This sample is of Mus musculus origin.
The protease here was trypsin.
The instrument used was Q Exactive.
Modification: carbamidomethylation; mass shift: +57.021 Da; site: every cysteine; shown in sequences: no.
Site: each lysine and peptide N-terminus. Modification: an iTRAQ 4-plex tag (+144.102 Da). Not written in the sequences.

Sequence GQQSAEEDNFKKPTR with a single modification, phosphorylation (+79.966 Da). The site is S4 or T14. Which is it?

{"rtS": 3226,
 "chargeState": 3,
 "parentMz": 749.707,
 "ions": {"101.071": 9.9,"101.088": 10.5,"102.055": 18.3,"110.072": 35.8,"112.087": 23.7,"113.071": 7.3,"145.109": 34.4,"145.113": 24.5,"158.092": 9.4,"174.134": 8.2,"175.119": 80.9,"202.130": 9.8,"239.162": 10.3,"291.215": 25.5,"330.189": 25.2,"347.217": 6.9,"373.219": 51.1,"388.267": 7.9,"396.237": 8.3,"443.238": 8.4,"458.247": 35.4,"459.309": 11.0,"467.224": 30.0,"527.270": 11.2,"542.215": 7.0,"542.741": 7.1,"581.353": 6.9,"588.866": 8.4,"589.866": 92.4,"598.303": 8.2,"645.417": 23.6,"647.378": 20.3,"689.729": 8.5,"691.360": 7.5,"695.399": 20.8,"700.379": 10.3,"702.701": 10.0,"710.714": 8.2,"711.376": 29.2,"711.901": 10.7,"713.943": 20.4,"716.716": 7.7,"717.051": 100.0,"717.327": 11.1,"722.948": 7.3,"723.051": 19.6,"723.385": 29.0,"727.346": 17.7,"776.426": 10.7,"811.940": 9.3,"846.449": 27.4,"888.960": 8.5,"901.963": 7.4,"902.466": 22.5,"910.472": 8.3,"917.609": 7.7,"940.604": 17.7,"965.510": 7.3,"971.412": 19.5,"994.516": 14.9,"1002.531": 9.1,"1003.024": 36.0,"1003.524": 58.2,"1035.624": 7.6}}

GQQS[+79.9663]AEEDNFKKPTR, with S4 as the site. The fragment evidence, y(3) at 373.219, y(7)^2 at 589.866 and y(4) at 645.417, agrees with S4 but not with T14.

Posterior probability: 99%
Fragment annotation: 717.05 precursor-H3PO4^3; 589.87 y(7)^2; 175.12 y(1); 373.22 y(3); 458.25 b(3); 145.11 tag ion; 846.45 y(12)-H3PO4^2; 330.19 b(2); 112.09 Imm-R-NH3; 645.42 y(4); 647.38 y(8)^2; 971.41 b(8)-H3PO4; 102.06 Imm-E; 727.35 b(6)-H3PO4; 527.27 b(4)-H3PO4; 459.31 y(5)^2; 711.90 y(9)^2; 776.43 y(10)^2; 101.07 Imm-Q; 202.13 b(1); 158.09 y(1)-NH3; 811.94 y(11)^2; 888.96 b(12)-H3PO4^2; 910.47 y(13)-H3PO4^2; 598.30 b(5)-H3PO4; 174.13 a(1); 917.61 y(5); 581.35 y(7)-NH3^2